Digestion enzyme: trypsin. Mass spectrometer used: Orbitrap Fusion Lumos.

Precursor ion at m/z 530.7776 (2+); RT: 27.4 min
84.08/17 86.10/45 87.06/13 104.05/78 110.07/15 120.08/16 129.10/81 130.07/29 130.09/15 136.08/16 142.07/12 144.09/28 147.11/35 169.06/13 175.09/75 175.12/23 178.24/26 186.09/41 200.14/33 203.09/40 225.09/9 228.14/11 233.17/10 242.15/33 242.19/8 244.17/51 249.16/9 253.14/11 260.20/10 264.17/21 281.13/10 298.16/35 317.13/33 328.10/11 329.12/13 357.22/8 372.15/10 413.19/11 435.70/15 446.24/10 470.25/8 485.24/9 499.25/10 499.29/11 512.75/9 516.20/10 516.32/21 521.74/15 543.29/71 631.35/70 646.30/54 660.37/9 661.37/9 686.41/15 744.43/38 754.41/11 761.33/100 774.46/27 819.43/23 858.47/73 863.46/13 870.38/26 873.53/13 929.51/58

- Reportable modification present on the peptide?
  No, there is none to report.

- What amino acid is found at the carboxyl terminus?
  K, lysine.

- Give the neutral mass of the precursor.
  1059.541 Da, which is the difference m/z − 1.00728 multiplied by 2.

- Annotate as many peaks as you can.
  y1+ +K = 147.11, y2+ +I = 260.20, y4+ +QQ = 516.32, y5+ +D = 631.35, y6+ +I = 744.43, y7+ +N = 858.47, y8+ +A = 929.51, b2+ +MA = 203.09, b3+ +N = 317.13, y1-H2O+ = 129.10, y1-NH3+ = 130.09, y2-H2O+ = 242.19, y4-NH3+ = 499.29, b4-NH3+ = 413.19, a2+ = 175.09, DQQ internal = 372.15, IDQQ internal = 485.24, immonium K-NH3 = 84.08, immonium L/I = 86.10, immonium N = 87.06, immonium M = 104.05

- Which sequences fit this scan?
  MANIDQQIK, probability 99%

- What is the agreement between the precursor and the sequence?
  Expected m/z 530.7764; deviation +2.2 ppm.

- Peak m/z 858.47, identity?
  m/z 858.47 is due to y7+, that is, the last 7 residues (NIDQQIK), charge 1+.